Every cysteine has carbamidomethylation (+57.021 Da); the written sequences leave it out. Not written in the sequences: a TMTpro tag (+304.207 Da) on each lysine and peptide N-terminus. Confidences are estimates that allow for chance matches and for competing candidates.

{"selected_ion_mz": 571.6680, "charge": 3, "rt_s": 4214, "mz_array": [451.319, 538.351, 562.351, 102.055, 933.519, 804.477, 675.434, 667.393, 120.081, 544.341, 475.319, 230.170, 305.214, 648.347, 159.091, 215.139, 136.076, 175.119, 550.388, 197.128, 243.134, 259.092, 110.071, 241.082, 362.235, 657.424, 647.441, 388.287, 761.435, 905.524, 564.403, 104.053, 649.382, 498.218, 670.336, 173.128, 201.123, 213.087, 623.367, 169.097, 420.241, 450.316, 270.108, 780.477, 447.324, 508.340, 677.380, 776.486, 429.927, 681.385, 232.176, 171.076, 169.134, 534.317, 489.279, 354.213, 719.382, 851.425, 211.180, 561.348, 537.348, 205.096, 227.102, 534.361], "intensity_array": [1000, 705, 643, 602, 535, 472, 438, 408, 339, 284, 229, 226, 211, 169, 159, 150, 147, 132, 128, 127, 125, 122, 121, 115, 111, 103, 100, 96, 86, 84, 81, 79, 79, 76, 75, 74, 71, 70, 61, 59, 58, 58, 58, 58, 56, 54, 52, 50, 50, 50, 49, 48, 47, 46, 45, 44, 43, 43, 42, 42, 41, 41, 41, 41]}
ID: GLSLEEIESK - 0.99
Theoretical neutral mass: 1711.9853 Da; Residues whose order the peaks leave open: none
Ions assigned:
102.055: immonium E
173.128: internal LS-CO
201.123: internal LS
215.139: internal LE-CO
241.082: internal EE-H2O
243.134: internal LE
259.092: internal EE
305.214: intact tag
362.235: b1
447.324: a2
451.319: y1
475.319: b2
534.361: a3
538.351: y2
544.341: b3-H2O
562.351: b3
647.441: a4
649.382: y3-H2O
657.424: b4-H2O
667.393: y3
675.434: b4
776.486: a5
780.477: y4
804.477: b5
905.524: a6
933.519: b6

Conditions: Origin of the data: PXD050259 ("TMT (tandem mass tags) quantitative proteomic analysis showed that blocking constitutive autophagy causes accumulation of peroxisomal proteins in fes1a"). Taxonomy: Arabidopsis thaliana. The sample: material: seedlings; medium: MS solid medium. Cleavage enzyme: trypsin. Spectra were recorded on Q Exactive HF using HCD fragmentation.